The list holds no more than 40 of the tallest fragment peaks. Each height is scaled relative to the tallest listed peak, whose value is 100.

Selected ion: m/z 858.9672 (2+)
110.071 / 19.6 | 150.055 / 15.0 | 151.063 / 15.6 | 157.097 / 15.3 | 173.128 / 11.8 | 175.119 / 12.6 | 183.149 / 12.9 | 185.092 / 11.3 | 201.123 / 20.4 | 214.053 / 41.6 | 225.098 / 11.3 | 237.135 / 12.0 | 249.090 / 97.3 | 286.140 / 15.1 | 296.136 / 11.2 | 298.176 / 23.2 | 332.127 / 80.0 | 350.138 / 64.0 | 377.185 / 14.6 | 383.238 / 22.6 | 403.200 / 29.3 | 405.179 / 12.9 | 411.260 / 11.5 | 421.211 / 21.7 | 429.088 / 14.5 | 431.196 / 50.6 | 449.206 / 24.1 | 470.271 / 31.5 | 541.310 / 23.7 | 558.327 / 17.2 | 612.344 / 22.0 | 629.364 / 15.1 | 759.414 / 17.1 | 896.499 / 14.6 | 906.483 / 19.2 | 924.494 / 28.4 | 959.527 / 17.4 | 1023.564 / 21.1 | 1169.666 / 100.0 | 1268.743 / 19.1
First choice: TM(ox)TVVPLSLFAASHVK [confident]
Mods: oxidation on M2; Elemental formula: C78H129N19O22S; Mass error: -4.8 ppm; Cleavages seen: 10 of 15; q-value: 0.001; Residues whose order the peaks leave open: T1-M2, P6-L7, S8-L9, H14-K16
Peak labels:
- 383.238: y3 +HVK
- 470.271: y4 +S
- 541.310: y5 +A
- 612.344: y6 +A
- 759.414: y7 +F
- 959.527: y9 +SL
- 1169.666: y11 +PL
- 1268.743: y12 +V
- 249.090: b2 +TM(ox)
- 350.138: b3 +T
- 449.206: b4 +V
- 185.092: b2-CH4SO
- 286.140: b3-CH4SO
- 332.127: b3-H2O
- 431.196: b4-H2O
- 421.211: a4
- 173.128: int TV-CO
- 201.123: int TV
- 225.098: int SH
- 237.135: int HV
- 296.136: int ASH
- 298.176: int PLS
- 377.185: int FAAS
- 411.260: int PLSL
- 558.327: int PLSLF
- 629.364: int PLSLFA
- 110.071: immonium H

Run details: Organism of origin: Haloferax volcanii. Digest: trypsin. Measured on LTQ Orbitrap Velos (HCD).